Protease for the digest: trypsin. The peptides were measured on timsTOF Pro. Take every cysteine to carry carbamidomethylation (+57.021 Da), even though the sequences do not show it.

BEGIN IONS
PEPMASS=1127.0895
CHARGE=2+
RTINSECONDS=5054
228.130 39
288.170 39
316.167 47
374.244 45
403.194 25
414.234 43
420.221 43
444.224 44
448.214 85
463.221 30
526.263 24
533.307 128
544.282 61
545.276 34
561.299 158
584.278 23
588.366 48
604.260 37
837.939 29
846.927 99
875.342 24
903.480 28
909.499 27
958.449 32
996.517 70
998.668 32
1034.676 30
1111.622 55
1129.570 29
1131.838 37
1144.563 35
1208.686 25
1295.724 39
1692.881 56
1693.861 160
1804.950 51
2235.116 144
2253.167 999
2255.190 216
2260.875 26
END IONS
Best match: FSVNIPQDGSVISGYTTIINK
P(correct): 90%
Molecular formula: C101H161N25O33 | Error: -2.0 ppm | Backbone bonds with an ion: 9 of 20 | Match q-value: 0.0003
Fragment annotation: b(3)-H2O 316.167, y(3) 374.244, int. SVNI 414.234, a(4) 420.221, b(4) 448.214, a(5) 533.307, b(5)-NH3 544.282, b(5) 561.299, y(5) 588.366, y(16)-H2O++ 837.939, y(16)++ 846.927, y(17)++ 903.480, y(8) 909.499, b(9) 958.449, y(9) 996.517, b(11) 1144.563, y(11) 1208.686, y(12) 1295.724, y(16) 1692.881, precursor 2253.167